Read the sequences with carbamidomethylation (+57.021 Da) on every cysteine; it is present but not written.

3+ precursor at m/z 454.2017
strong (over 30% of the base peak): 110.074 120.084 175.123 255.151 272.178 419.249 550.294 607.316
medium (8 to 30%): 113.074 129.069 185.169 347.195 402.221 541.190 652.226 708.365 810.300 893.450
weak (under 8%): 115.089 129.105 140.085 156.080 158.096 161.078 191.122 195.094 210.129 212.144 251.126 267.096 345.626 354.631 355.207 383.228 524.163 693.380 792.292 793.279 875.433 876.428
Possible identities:
#1 (+42.01)-GACHGQTGMFPR: 0.60
#2 something unlisted: 0.40
Measured neutral mass: 1359.583 Da
Annotation: {"120.084": "imm F", "110.074": "imm H", "402.221": "y3-NH3", "875.433": "y8-H2O"}

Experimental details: This sample is of Homo sapiens origin. The proteins underwent trypsin digestion. Fragmentation | HCD.